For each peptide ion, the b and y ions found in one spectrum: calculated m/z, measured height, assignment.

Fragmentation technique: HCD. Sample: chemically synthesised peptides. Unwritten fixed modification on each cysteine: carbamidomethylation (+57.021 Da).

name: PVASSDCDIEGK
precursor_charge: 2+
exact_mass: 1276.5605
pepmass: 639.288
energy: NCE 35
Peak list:
(147.113 | 26) = y1
(197.128 | 100) = b2
(204.134 | 40) = y2
(268.166 | 35) = b3
(333.177 | 28) = y3
(355.198 | 5) = b4
(446.261 | 23) = y4
(557.257 | 7) = b6
(561.288 | 10) = y5
(721.319 | 20) = y6
(832.314 | 9) = b8
(836.345 | 12) = y7
(923.378 | 18) = y8
(1010.410 | 33) = y9
(1081.447 | 86) = y10
(1180.515 | 19) = y11

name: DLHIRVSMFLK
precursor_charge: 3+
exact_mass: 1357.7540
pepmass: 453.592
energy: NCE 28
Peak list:
(147.113 | 22) = y1
(229.118 | 10) = b2
(260.197 | 5) = y2
(318.185 | 6) = b5++
(366.177 | 14) = b3
(367.719 | 1) = b6++
(407.265 | 2) = y3
(411.235 | 7) = b7++
(440.757 | 10) = y7++
(476.755 | 16) = b8++
(479.261 | 1) = b4
(497.299 | 43) = y8++
(538.306 | 2) = y4
(550.289 | 25) = b9++
(565.829 | 100) = y9++
(606.832 | 6) = b10++
(622.371 | 3) = y10++
(625.338 | 2) = y5
(635.362 | 1) = b5
(724.406 | 3) = y6
(821.463 | 1) = b7
(880.507 | 1) = y7
(952.503 | 8) = b8
(1099.572 | 8) = b9

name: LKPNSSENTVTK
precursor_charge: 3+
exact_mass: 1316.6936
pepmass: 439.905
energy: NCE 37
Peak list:
(147.113 | 43) = y1
(242.186 | 19) = b2
(248.160 | 100) = y2
(347.229 | 34) = y3
(448.277 | 28) = y4
(453.282 | 3) = b4
(538.765 | 4) = y10++
(562.320 | 36) = y5
(602.812 | 4) = y11++
(691.362 | 24) = y6
(778.394 | 10) = y7
(865.426 | 8) = y8
(870.432 | 3) = b8
(979.469 | 8) = y9